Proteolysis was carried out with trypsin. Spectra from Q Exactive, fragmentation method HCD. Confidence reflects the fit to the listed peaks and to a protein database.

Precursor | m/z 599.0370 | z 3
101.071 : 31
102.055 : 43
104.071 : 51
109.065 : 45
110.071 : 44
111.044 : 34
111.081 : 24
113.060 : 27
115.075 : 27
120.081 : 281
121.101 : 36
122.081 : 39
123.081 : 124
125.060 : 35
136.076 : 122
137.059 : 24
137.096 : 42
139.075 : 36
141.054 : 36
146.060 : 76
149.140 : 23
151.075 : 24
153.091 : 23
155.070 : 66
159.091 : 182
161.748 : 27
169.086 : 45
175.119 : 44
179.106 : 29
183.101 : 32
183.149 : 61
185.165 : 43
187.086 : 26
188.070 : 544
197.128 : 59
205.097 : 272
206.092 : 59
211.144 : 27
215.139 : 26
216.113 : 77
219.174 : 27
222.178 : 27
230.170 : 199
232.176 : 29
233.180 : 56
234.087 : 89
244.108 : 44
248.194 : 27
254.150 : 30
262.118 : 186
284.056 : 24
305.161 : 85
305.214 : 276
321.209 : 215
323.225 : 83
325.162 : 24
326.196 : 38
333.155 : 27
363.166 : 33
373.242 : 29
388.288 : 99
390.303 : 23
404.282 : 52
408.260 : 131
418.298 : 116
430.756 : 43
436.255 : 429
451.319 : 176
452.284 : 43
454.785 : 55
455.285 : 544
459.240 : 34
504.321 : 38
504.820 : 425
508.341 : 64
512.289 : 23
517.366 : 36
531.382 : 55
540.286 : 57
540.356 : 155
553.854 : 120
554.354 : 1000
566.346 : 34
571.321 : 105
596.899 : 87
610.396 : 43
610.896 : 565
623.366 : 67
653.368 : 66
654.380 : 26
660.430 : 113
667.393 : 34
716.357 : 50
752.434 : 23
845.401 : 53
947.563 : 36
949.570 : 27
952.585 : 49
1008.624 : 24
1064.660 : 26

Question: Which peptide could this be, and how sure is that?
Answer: (+304.21)-K(+304.21)GDVVIVLTGW
Reliability: confident
Other candidates: none close

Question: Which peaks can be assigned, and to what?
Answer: {"159.091": "immonium W", "187.086": "y1-18", "205.097": "y1", "244.108": "y2-18", "262.118": "y2", "305.214": "whole tag", "363.166": "y3", "455.285": "b3^2", "504.820": "b4^2", "554.354": "b5^2", "610.896": "b6^2", "660.430": "b7^2", "1008.624": "b4"}

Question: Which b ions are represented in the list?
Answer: b3, b4, b5, b6 and b7.

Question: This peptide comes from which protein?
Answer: Pyruvate kinase PKM (PKM, P14618), residues 505 to 515.

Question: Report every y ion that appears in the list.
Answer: y1, y2 and y3.

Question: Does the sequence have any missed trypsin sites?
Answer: Yes: after K1 (1 in all).